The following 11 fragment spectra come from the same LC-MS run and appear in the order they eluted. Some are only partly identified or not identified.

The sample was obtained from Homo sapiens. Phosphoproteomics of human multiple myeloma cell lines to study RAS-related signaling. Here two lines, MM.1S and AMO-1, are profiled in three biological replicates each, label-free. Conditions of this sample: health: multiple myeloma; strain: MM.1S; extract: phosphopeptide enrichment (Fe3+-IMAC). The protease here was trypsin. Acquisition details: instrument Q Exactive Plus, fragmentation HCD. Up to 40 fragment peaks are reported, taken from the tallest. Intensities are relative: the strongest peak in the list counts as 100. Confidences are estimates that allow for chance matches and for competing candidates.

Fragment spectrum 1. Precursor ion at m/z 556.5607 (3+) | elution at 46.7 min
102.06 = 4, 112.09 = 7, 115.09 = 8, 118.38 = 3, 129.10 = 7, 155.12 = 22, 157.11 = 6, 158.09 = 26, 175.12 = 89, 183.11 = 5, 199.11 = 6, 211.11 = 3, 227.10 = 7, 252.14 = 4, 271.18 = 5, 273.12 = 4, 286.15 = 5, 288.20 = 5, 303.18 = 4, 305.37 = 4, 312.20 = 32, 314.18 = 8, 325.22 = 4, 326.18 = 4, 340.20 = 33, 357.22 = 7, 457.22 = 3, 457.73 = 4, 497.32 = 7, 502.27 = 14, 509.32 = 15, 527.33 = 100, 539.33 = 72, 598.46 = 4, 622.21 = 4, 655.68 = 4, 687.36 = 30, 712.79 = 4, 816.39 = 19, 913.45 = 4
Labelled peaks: 175.12 -> y1 | 303.18 -> y2 | 502.27 -> y4 | 687.36 -> y6 | 816.39 -> y7 | 913.45 -> y8 | 457.22 -> y8^2 | 712.79 -> y13^2 | 157.11 -> y1-H2O | 158.09 -> y1-NH3 | 286.15 -> y2-NH3 | 273.12 -> a3 | 102.06 -> immonium E | 112.09 -> immonium R-NH3
Top hit: NEGSES[Phospho]APEGQAQQR
Confidence: likely, 65%
Lower-ranked matches: NEGS[Phospho]ESAPEGQAQQR (long shot, 35%)
Protein: Y-box-binding protein 1 (YBX1, P67809) | Protein positions: 171-185 | Organism: Homo sapiens

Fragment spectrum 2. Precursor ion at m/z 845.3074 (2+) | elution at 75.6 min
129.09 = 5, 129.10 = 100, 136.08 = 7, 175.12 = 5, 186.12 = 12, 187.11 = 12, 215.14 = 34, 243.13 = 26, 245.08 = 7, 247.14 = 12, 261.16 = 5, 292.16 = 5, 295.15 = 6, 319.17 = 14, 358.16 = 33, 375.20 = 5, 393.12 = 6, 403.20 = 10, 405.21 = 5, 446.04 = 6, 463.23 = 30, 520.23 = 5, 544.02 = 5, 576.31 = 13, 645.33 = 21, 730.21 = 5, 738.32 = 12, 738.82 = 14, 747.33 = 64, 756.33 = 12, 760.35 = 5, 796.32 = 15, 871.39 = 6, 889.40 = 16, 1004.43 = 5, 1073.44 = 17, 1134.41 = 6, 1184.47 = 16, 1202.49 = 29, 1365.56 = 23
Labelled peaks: 175.12 -> y1 | 319.17 -> y3 | 463.23 -> y5 | 576.31 -> y6 | 292.16 -> b2 | 645.33 -> y7-H3PO4 | 760.35 -> y8-H3PO4 | 889.40 -> y9-H3PO4 | 1004.43 -> y10-H3PO4 | 403.20 -> b3-H2O | 796.32 -> p-H3PO4^2 | 136.08 -> immonium Y
Top hit: KYES[Phospho]DEDS[Phospho]LGSSGR
Confidence: near certain, 98%
Lower-ranked matches: -
Error: +2.0 ppm | Protein: Eukaryotic elongation factor 2 kinase (EEF2K, O00418) | Protein positions: 467-480 | Organism: Homo sapiens

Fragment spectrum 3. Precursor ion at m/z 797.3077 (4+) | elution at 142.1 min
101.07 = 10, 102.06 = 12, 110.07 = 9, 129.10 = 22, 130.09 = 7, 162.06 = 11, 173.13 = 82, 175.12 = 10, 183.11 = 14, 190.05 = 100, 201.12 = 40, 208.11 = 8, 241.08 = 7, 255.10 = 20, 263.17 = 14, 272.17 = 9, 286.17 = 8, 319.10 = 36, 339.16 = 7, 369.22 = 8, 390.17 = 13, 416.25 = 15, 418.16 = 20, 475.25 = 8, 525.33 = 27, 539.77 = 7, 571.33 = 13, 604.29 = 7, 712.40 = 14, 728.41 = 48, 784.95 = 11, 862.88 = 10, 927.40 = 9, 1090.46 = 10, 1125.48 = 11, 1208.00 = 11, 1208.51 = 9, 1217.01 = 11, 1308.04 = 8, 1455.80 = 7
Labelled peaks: 175.12 -> y1 | 272.17 -> y2 | 525.33 -> y4 | 263.17 -> y4^2 | 475.25 -> y8^2 | 539.77 -> y9^2 | 604.29 -> y10^2 | 102.06 -> immonium E | 110.07 -> immonium H
Top hit: M[Oxidation]EVAEPS[Phospho]S[Phospho]PTEEEEEEEEHSAEPRPR
Confidence: likely, 75%
Lower-ranked matches: M[Oxidation]EVAEPSS[Phospho]PT[Phospho]EEEEEEEEHSAEPRPR (long shot, 10%)
Protein: BRISC and BRCA1-A complex member 1 (BABAM1, Q9NWV8) | Protein positions: 1-26 | Organism: Homo sapiens

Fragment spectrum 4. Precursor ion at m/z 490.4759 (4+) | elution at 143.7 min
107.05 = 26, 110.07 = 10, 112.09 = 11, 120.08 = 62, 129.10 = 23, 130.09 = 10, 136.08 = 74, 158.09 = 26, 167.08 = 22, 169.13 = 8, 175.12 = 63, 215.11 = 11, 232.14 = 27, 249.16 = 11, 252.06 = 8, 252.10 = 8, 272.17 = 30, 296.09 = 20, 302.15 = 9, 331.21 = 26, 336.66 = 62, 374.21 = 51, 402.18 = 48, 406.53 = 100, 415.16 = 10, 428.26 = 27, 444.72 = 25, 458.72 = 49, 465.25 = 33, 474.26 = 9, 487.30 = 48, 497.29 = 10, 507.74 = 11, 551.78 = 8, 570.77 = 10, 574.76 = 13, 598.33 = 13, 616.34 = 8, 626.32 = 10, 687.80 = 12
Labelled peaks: 175.12 -> y1 | 374.21 -> y3 | 487.30 -> y4 | 616.34 -> y5 | 336.66 -> b5^2 | 402.18 -> b6^2 | 458.72 -> b7^2 | 158.09 -> y1-NH3 | 598.33 -> y5-H2O | 574.76 -> b9-H3PO4^2 | 687.80 -> b11-H3PO4^2 | 112.09 -> immonium R-NH3 | 136.08 -> immonium Y
Top hit: RRDEDMLYS[Phospho]PELAQR
Confidence: near certain, 99%
Lower-ranked matches: -
Error: +1.4 ppm | Protein: WW domain-binding protein 11 (WBP11, Q9Y2W2) | Protein positions: 229-243 | Organism: Homo sapiens

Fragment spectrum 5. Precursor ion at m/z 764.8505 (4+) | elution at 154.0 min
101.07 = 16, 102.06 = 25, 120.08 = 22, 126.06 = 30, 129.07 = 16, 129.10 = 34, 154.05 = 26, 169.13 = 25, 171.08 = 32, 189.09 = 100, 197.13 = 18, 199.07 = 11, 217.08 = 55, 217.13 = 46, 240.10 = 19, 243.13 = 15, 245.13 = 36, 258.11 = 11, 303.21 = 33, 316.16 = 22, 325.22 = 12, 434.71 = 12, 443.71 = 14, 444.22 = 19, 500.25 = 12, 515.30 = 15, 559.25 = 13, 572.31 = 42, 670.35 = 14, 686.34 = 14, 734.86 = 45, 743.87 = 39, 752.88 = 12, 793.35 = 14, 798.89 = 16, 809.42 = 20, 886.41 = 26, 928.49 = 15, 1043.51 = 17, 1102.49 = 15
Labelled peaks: 303.21 -> y2 | 515.30 -> y4 | 572.31 -> y5 | 217.08 -> b2 | 670.35 -> b6 | 886.41 -> b8 | 443.71 -> b8^2 | 1102.49 -> b10 | 129.10 -> y1-H2O | 928.49 -> y9-H3PO4 | 1043.51 -> y10-H3PO4 | 743.87 -> y14-H3PO4^2 | 199.07 -> b2-H2O | 434.71 -> b8-H2O^2 | 189.09 -> a2 | 169.13 -> PV-CO internal | 197.13 -> PV internal | 217.13 -> PF-CO internal | 240.10 -> EQ-H2O internal | 243.13 -> EL internal | 245.13 -> PF internal | 258.11 -> EQ internal | 316.16 -> PFA internal | 325.22 -> PVK internal | 559.25 -> PFAQD internal | 101.07 -> immonium Q | 102.06 -> immonium E | 120.08 -> immonium F
Top hit: SEPVKEESSELEQPFAQDTS[Phospho]SVGPDRK
Confidence: toss-up, 40%
Lower-ranked matches: SEPVKEESSELEQPFAQDTSS[Phospho]VGPDRK (long shot, 30%); SEPVKEESSELEQPFAQDT[Phospho]SSVGPDRK (long shot, 20%)

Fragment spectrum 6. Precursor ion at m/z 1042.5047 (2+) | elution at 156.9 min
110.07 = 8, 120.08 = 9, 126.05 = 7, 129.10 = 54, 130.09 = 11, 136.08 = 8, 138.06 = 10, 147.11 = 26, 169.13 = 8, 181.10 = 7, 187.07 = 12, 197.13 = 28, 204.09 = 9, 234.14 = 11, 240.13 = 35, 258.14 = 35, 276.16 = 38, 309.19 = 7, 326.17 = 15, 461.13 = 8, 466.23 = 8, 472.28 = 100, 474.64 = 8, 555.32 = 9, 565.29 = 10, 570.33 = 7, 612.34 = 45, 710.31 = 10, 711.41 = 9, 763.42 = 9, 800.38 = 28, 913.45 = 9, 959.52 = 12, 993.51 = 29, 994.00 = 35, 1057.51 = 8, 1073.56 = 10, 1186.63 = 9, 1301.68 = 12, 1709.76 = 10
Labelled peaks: 147.11 -> y1 | 276.16 -> y2 | 472.28 -> y4 | 710.31 -> y6 | 1057.51 -> y9 | 800.38 -> b8 | 1709.76 -> b16 | 129.10 -> y1-H2O | 130.09 -> y1-NH3 | 258.14 -> y2-H2O | 555.32 -> y5-H3PO4 | 612.34 -> y6-H3PO4 | 711.41 -> y7-H3PO4 | 959.52 -> y9-H3PO4 | 1073.56 -> y10-H3PO4 | 1186.63 -> y11-H3PO4 | 1301.68 -> y12-H3PO4 | 993.51 -> p-H3PO4^2 | 169.13 -> PV-CO internal | 187.07 -> GE internal | 197.13 -> PV internal | 326.17 -> PVE internal | 120.08 -> immonium F
Top hit: AAVGEEKDINTFVGT[Phospho]PVEK
Confidence: near certain, 99%
Lower-ranked matches: -
Error: +3.5 ppm | Protein: Proliferation marker protein Ki-67 (MKI67, P46013) | Protein positions: 1909-1927 | Organism: Homo sapiens

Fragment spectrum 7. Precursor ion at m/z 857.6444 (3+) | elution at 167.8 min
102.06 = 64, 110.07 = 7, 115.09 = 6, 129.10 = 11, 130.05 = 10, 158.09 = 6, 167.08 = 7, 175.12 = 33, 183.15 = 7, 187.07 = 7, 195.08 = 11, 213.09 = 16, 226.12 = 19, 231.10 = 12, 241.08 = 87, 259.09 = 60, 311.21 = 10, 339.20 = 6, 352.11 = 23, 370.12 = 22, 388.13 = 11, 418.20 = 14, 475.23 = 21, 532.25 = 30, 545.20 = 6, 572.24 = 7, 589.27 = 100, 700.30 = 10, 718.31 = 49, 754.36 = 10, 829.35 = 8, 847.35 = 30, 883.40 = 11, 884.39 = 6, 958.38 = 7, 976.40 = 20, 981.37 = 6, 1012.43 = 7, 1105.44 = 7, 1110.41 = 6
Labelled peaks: 175.12 -> y1 | 418.20 -> y4 | 475.23 -> y5 | 532.25 -> y6 | 589.27 -> y7 | 718.31 -> y8 | 847.35 -> y9 | 976.40 -> y10 | 1105.44 -> y11 | 226.12 -> b3 | 339.20 -> b4 | 158.09 -> y1-NH3 | 572.24 -> y7-NH3 | 700.30 -> y8-H2O | 829.35 -> y9-H2O | 981.37 -> b10-H3PO4 | 1110.41 -> b11-H3PO4 | 311.21 -> a4 | 187.07 -> EG internal | 231.10 -> EE-CO internal | 241.08 -> EE-H2O internal | 259.09 -> EE internal | 370.12 -> EEE-H2O internal | 388.13 -> EEE internal | 102.06 -> immonium E
Top hit: AGPLGGS[Phospho]S[Phospho]YEEEEEEEEGGGGGER
Confidence: likely, 65%
Lower-ranked matches: AGPLGGS[Phospho]SY[Phospho]EEEEEEEEGGGGGER (long shot, 15%); AGPLGGSS[Phospho]Y[Phospho]EEEEEEEEGGGGGER (long shot, 15%)
Protein: Nectin-1 (NECTIN1, Q15223) | Protein positions: 428-451 | Organism: Homo sapiens

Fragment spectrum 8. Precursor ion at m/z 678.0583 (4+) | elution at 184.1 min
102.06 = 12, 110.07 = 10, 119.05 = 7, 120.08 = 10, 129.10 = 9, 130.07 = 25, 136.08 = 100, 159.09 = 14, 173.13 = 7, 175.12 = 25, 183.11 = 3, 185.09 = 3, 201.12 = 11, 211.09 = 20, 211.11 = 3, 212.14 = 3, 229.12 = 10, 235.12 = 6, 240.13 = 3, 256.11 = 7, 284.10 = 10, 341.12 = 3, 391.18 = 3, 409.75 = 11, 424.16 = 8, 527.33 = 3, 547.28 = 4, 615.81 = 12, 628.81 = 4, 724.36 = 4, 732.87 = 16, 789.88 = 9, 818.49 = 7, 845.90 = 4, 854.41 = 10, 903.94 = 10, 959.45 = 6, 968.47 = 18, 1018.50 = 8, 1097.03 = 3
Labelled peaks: 175.12 -> y1 | 818.49 -> y6 | 409.75 -> y6^2 | 547.28 -> y8^2 | 615.81 -> y9^2 | 732.87 -> y11^2 | 789.88 -> y12^2 | 854.41 -> y13^2 | 903.94 -> y14^2 | 968.47 -> y15^2 | 1097.03 -> y18^2 | 724.36 -> y11-NH3^2 | 845.90 -> y13-NH3^2 | 959.45 -> y15-H2O^2 | 173.13 -> TV-CO internal | 183.11 -> TV-H2O internal | 201.12 -> TV internal | 211.11 -> VE-H2O internal | 229.12 -> VE internal | 235.12 -> PH internal | 102.06 -> immonium E | 110.07 -> immonium H | 120.08 -> immonium F | 136.08 -> immonium Y | 159.09 -> immonium W
Top hit: YS[Phospho]WGTVEVENPHHC[Carbamidomethyl]DFLNLRR
Confidence: toss-up, 60%
Lower-ranked matches: Y[Phospho]SWGTVEVENPHHC[Carbamidomethyl]DFLNLRR (long shot, 35%); YSWGT[Phospho]VEVENPHHC[Carbamidomethyl]DFLNLRR (long shot, 5%)
Protein: Septin-1 (SEPTIN1, Q8WYJ6) | Protein positions: 252-272 | Organism: Homo sapiens

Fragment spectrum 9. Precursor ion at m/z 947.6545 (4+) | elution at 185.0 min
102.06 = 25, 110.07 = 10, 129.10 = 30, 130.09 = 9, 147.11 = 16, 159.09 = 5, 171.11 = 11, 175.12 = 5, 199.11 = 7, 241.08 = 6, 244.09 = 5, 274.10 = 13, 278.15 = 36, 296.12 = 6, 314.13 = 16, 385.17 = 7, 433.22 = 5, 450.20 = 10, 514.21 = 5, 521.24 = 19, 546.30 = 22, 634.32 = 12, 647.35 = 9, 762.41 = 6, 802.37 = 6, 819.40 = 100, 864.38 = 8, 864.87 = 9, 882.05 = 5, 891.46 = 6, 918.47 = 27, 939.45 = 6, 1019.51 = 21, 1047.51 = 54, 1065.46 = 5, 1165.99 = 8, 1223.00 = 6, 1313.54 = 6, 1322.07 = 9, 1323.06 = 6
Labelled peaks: 147.11 -> y1 | 278.15 -> y2 | 450.20 -> y4 | 521.24 -> y5 | 634.32 -> y6 | 762.41 -> y7 | 891.46 -> y8 | 433.22 -> b3 | 546.30 -> b4 | 647.35 -> b5 | 819.40 -> b7 | 918.47 -> b8 | 1047.51 -> b9 | 129.10 -> y1-H2O | 130.09 -> y1-NH3 | 864.38 -> y15-H3PO4^2 | 1065.46 -> y18-H3PO4^2 | 1223.00 -> y21-H3PO4^2 | 1313.54 -> y22-H2O^2 | 1322.07 -> y23-H3PO4^2 | 802.37 -> b7-NH3 | 1019.51 -> a9 | 171.11 -> PT-CO internal | 199.11 -> PT internal | 244.09 -> EN internal | 274.10 -> TGD internal | 296.12 -> PTD-H2O internal | 314.13 -> PTD internal | 385.17 -> PTDA internal | 514.21 -> PTDAE internal | 102.06 -> immonium E | 110.07 -> immonium H | 159.09 -> immonium W
Top hit: REFITGDVEPTDAESEWHS[Phospho]ENEEEEKLAGDMK
Confidence: very likely, 85%
Lower-ranked matches: REFITGDVEPTDAES[Phospho]EWHSENEEEEKLAGDMK (long shot, 10%)
Error: +0.2 ppm | Protein: Nucleosome assembly protein 1-like 4 (NAP1L4, Q99733) | Protein positions: 107-138 | Organism: Homo sapiens

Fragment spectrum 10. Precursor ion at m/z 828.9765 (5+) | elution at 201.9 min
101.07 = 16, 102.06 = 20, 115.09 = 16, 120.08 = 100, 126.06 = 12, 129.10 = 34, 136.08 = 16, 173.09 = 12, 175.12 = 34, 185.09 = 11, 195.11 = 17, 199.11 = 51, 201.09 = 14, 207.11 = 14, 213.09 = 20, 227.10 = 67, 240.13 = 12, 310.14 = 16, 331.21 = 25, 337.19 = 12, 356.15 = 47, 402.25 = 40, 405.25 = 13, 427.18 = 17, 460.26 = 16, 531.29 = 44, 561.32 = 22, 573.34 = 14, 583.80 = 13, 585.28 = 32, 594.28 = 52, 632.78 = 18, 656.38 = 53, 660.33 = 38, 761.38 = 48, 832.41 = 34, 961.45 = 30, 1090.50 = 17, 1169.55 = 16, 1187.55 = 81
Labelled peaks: 175.12 -> y1 | 331.21 -> y3 | 402.25 -> y4 | 660.33 -> y6 | 761.38 -> y7 | 832.41 -> y8 | 961.45 -> y9 | 1090.50 -> y10 | 1187.55 -> y11 | 594.28 -> y11^2 | 240.13 -> b3 | 337.19 -> b4 | 531.29 -> b6 | 1169.55 -> y11-H2O | 585.28 -> y11-H2O^2 | 115.09 -> a2 | 173.09 -> AT internal | 185.09 -> PD-CO internal | 195.11 -> PP internal | 199.11 -> PE-CO internal | 201.09 -> EA internal | 213.09 -> PD internal | 227.10 -> PE internal | 356.15 -> PEE internal | 427.18 -> PEEA internal | 460.26 -> PPPPA internal | 101.07 -> immonium Q | 102.06 -> immonium E | 120.08 -> immonium F
Top hit: AAPPPPALT[Phospho]PDSQTVDSSC[Carbamidomethyl]KT[Phospho]PEVSFLPEEATEEAGVR
Confidence: long shot, 20%
Lower-ranked matches: AAPPPPALT[Phospho]PDSQTVDSSC[Carbamidomethyl]KTPEVS[Phospho]FLPEEATEEAGVR (long shot, 10%); AAPPPPALT[Phospho]PDSQTVDSS[Phospho]C[Carbamidomethyl]KTPEVSFLPEEATEEAGVR (long shot, 10%); AAPPPPALT[Phospho]PDS[Phospho]QTVDSSC[Carbamidomethyl]KTPEVSFLPEEATEEAGVR (long shot, 5%)

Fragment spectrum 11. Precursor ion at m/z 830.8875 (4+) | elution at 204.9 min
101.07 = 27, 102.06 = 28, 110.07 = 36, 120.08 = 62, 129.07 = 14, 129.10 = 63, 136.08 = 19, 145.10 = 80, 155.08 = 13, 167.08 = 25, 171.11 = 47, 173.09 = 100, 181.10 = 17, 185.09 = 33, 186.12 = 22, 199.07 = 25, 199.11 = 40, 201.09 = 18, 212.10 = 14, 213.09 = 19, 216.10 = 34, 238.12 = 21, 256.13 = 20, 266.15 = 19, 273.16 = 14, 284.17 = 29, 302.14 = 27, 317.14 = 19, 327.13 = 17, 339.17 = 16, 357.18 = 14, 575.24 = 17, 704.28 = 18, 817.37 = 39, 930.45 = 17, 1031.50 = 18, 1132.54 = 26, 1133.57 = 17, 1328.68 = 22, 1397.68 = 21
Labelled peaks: 284.17 -> y2 | 575.24 -> y4 | 704.28 -> y5 | 817.37 -> y6 | 930.45 -> y7 | 1031.50 -> y8 | 1132.54 -> y9 | 1328.68 -> y11 | 173.09 -> b2 | 302.14 -> b3 | 129.10 -> y1-H2O | 1397.68 -> y12-H3PO4 | 155.08 -> b2-H2O | 145.10 -> a2 | 167.08 -> PS-H2O internal | 171.11 -> TP-CO internal | 181.10 -> TP-H2O internal | 185.09 -> PS internal | 186.12 -> GK internal | 199.11 -> TP internal | 201.09 -> AE internal | 216.10 -> SQ internal | 238.12 -> PSA-H2O internal | 256.13 -> PSA internal | 273.16 -> SGK internal | 317.14 -> SQT internal | 357.18 -> TPSA internal | 101.07 -> immonium Q | 102.06 -> immonium E | 110.07 -> immonium H | 120.08 -> immonium F
Top hit: TAESQTPTPSATSFFSGKS[Phospho]PVTTLLEC[Carbamidomethyl]MHK
Confidence: toss-up, 50%
Lower-ranked matches: TAESQT[Phospho]PTPSATSFFSGKSPVTTLLEC[Carbamidomethyl]MHK (long shot, 10%); TAESQTPT[Phospho]PSATSFFSGKSPVTTLLEC[Carbamidomethyl]MHK (long shot, 10%); TAESQTPTPSATS[Phospho]FFSGKSPVTTLLEC[Carbamidomethyl]MHK (long shot, 5%)